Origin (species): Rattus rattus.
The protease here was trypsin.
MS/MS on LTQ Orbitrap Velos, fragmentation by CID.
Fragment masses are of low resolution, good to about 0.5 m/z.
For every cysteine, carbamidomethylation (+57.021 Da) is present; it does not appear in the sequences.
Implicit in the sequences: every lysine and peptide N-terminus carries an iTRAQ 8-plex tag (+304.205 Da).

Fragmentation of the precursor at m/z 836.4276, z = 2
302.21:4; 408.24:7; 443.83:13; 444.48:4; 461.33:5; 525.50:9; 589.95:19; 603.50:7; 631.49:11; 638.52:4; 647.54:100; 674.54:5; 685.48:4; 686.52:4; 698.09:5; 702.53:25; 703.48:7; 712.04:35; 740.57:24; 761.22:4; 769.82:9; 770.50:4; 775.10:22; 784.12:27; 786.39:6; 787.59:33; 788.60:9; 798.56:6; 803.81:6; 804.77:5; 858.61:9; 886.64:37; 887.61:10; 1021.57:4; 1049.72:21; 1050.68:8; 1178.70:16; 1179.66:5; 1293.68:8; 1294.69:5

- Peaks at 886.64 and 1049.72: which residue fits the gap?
  Gap of 163.08 observed, consistent with residue mass 163.06 for tyrosine (Y).

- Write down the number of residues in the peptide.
  13 amino acid residues.

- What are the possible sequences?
  RGIAIAYEDEGSS (99%)

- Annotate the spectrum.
  786.39 [y7] | 461.33 [b1 +R] | 631.49 [b3 +GI] | 702.53 [b4 +A] | 886.64 [b6 +IA] | 443.83 [b6(2+)] | 1049.72 [b7 +Y] | 525.50 [b7(2+)] | 1178.70 [b8 +E] | 589.95 [b8(2+)] | 1293.68 [b9 +D] | 647.54 [b9(2+)] | 712.04 [b10(2+) +E] | 740.57 [b11(2+) +G] | 784.12 [b12(2+) +S] | 685.48 [b4-NH3] | 798.56 [b5-NH3] | 775.10 [b12-H2O(2+)] | 603.50 [a3] | 674.54 [a4] | 787.59 [a5] | 858.61 [a6] | 703.48 [b4 iso1] | 887.61 [b6 iso1] | 1050.68 [b7 iso1] | 1179.66 [b8 iso1] | 1294.69 [b9 iso1]